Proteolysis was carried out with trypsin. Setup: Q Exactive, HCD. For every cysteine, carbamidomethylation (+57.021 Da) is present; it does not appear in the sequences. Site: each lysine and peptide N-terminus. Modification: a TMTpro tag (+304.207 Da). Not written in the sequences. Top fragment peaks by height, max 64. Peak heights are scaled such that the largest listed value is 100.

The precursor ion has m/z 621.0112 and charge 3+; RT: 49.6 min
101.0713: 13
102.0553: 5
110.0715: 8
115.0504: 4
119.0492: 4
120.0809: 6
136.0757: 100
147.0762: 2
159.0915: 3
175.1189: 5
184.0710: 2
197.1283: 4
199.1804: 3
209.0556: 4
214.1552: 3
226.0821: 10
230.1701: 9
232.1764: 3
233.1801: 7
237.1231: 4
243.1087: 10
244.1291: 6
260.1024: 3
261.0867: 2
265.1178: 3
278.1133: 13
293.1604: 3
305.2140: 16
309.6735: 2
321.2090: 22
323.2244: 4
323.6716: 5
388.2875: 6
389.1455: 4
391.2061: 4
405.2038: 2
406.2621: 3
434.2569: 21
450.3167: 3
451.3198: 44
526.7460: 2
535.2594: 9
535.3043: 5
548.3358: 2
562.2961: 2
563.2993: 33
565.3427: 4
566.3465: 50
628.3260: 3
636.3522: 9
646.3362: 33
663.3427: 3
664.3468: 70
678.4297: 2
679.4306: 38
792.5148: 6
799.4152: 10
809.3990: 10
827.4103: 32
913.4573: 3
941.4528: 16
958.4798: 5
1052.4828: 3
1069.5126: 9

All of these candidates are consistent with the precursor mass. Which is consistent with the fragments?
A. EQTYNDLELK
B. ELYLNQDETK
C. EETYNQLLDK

C - EETYNQLLDK. Tally of matched b and y ions: 2 for A, 2 for B and 10 for C.

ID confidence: confident
Peaks accounted for:
136.0757	Imm-Y
664.3468	b3
566.3465	y2
451.3198	y1
679.4306	y3
646.3362	b3-18
563.2993	b2
827.4103	b4
434.2569	b1
941.4528	b5
305.2140	intact tag
101.0713	Imm-Q
278.1133	YN internal
243.1087	NQ internal
799.4152	a4
809.3990	b4-18
636.3522	a3
1069.5126	b6
792.5148	y4
102.0553	Imm-E
535.3043	a2
237.1231	TY-28 internal
406.2621	a1
913.4573	a5
1052.4828	b6-17
265.1178	TY internal
548.3358	y2-18